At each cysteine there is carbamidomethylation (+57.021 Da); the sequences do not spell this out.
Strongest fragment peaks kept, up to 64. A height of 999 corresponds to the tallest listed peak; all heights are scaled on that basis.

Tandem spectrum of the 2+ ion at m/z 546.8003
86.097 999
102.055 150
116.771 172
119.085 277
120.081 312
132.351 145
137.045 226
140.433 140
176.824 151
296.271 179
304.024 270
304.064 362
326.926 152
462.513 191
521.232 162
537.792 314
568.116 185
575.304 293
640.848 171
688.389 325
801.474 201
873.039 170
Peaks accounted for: 575.304: y5 | 688.389: y6 +L | 801.474: y7 +L | 537.792: precursor-H2O 2+ | 86.097: immonium L/I | 102.055: immonium E
Call: QYLLDALEK
Probability: 90%
Molecular formula: C50H81N11O16; Calculated monoisotopic mass: 1091.5863 Da; Share of listed intensity explained: 41%; Source protein: PUL domain-containing protein (TGME49_288210, S8G7Y3); Position in protein: 659-667; Protein's organism: Toxoplasma gondii

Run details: Origin (species): Toxoplasma gondii. Protease used: trypsin. Instrument of acquisition: Q Exactive HF.